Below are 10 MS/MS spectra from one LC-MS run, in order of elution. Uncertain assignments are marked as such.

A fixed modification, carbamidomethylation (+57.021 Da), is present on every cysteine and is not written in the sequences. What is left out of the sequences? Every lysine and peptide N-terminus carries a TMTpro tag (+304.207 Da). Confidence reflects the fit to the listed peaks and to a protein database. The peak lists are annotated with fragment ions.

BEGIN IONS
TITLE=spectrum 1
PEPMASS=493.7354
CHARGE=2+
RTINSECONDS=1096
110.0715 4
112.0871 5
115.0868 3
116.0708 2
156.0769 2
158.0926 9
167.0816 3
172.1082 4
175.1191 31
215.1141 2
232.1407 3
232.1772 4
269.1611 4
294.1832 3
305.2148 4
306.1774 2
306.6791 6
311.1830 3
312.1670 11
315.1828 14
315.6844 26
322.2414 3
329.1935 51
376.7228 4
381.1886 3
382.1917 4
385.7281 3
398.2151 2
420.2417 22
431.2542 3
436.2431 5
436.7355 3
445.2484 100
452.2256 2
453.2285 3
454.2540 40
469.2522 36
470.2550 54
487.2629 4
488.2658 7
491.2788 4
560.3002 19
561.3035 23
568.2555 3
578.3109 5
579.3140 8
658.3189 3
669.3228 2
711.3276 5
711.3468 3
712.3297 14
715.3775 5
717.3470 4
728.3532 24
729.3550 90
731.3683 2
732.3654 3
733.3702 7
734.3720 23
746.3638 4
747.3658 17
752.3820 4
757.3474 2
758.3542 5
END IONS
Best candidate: no confident match

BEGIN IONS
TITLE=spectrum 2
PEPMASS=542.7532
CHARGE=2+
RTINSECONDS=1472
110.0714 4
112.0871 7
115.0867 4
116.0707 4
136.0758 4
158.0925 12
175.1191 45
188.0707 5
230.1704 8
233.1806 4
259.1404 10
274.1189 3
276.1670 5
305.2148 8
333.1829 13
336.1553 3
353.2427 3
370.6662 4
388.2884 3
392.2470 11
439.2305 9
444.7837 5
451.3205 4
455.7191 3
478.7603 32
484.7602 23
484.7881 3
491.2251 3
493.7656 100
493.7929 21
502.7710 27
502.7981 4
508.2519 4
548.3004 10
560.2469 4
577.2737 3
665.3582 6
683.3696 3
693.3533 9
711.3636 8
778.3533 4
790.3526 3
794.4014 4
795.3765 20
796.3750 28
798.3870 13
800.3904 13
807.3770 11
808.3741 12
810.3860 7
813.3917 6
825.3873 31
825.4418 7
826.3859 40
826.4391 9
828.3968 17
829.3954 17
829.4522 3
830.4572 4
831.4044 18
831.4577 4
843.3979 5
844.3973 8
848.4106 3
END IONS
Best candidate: not identified

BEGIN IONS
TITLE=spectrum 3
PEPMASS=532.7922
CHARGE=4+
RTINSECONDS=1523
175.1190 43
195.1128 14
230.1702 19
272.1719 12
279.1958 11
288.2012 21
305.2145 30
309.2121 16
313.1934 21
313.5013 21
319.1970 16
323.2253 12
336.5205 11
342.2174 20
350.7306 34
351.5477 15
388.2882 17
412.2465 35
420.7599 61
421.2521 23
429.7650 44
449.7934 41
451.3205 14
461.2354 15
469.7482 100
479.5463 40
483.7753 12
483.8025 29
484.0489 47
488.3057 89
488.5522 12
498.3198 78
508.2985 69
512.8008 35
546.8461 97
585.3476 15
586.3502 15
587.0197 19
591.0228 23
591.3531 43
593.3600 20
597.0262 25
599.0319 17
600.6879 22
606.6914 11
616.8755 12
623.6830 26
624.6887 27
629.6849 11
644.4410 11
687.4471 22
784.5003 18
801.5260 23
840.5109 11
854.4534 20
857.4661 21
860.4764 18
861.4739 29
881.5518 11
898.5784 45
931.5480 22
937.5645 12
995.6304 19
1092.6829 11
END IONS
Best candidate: unidentified

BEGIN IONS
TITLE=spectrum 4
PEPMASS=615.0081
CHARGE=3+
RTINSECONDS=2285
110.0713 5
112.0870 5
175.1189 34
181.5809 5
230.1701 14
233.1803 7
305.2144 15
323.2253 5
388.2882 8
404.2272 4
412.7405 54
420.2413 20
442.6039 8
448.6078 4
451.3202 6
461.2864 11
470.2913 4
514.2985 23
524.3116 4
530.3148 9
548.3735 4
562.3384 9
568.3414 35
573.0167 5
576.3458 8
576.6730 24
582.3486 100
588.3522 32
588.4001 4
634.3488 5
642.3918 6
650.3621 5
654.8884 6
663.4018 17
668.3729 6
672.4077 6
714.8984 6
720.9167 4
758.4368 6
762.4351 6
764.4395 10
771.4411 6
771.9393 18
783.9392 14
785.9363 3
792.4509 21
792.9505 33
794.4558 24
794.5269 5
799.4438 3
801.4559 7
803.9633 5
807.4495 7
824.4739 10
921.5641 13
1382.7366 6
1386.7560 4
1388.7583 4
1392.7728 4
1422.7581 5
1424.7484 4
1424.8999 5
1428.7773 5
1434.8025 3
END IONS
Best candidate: unknown

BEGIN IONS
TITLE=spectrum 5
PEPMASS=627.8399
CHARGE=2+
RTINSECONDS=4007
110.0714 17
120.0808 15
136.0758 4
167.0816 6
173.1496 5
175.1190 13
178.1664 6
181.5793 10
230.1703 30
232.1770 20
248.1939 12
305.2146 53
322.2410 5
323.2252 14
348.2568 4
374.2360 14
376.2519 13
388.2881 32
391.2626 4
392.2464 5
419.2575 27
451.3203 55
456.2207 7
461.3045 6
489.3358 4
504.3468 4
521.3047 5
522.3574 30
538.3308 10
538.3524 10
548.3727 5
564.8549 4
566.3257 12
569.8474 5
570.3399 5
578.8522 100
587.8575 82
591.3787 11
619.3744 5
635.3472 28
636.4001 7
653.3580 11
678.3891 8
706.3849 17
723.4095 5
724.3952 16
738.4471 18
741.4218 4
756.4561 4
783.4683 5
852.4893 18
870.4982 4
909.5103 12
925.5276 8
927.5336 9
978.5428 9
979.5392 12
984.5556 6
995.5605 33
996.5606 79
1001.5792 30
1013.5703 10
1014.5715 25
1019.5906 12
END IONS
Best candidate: no confident match

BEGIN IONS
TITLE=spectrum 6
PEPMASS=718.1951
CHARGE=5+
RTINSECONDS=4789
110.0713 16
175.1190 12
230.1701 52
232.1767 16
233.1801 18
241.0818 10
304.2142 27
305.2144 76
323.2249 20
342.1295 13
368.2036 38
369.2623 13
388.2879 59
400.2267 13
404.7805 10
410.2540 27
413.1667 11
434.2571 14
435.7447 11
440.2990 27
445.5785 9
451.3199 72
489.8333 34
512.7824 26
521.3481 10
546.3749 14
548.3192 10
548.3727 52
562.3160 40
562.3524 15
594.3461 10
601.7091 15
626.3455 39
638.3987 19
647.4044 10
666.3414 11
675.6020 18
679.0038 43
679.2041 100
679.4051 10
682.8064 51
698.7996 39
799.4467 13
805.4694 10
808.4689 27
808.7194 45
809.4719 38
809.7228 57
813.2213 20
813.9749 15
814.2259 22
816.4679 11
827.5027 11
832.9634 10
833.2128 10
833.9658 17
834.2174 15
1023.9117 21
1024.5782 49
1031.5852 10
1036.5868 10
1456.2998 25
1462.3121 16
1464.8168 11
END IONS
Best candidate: no confident match

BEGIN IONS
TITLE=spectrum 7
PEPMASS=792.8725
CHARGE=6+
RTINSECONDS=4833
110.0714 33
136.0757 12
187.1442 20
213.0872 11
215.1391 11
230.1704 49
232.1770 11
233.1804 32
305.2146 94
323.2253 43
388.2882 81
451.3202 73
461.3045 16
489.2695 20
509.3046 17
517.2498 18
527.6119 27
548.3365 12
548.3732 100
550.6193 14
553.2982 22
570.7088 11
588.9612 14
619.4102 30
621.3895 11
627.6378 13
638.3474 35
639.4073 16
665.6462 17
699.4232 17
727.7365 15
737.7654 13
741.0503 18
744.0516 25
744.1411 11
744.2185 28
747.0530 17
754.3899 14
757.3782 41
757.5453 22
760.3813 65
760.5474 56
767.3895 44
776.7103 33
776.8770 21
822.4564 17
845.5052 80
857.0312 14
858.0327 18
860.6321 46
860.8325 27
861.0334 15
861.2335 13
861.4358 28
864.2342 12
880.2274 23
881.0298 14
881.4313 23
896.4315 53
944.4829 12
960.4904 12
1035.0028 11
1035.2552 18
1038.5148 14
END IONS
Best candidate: unassigned

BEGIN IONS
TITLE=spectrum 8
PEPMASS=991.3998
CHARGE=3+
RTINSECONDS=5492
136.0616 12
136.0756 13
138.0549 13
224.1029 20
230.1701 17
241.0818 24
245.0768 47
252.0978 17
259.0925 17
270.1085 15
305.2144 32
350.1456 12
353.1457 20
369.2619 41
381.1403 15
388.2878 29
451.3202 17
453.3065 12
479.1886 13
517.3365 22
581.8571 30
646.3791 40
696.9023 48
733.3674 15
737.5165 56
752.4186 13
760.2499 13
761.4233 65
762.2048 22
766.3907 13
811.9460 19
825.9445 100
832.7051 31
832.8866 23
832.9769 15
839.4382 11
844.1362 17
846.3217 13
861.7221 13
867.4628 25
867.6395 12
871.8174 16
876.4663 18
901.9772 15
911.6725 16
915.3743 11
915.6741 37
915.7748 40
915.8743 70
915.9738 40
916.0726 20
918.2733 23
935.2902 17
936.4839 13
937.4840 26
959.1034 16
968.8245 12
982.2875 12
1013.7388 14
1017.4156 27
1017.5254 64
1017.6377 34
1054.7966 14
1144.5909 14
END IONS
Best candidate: not identified

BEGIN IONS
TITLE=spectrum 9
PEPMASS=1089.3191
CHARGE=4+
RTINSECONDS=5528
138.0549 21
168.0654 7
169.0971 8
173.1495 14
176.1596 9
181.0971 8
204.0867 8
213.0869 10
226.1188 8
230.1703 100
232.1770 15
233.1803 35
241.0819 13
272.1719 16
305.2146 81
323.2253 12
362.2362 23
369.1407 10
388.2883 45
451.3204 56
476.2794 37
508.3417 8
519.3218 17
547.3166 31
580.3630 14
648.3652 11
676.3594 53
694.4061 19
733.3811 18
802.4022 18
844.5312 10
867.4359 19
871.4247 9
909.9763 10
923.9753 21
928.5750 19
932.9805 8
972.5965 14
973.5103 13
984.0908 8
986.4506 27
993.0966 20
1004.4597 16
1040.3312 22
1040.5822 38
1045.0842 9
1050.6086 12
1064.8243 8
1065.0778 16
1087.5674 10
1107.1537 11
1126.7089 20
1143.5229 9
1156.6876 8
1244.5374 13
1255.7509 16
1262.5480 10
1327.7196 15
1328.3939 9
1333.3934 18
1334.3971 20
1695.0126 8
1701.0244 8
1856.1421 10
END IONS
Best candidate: not identified

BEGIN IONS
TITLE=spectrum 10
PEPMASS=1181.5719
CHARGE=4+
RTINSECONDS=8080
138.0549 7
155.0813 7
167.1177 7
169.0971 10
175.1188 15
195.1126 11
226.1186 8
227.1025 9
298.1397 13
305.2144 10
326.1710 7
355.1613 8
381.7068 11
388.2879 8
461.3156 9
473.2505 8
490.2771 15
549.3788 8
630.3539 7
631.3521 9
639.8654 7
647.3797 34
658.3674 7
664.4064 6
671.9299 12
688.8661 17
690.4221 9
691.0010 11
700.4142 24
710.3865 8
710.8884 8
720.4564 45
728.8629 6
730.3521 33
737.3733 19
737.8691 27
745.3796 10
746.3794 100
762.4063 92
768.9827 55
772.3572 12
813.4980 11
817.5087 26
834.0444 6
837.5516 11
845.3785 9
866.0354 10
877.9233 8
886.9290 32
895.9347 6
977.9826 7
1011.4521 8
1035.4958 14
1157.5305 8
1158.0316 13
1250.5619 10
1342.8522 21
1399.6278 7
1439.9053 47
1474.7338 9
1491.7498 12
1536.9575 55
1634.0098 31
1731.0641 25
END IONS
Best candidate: no peptide assigned

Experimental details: Sample: Homo sapiens. The sample: material: cortical organoids. Digestion was done with trypsin. Note that the data were acquired on Orbitrap Fusion Lumos with HCD fragmentation.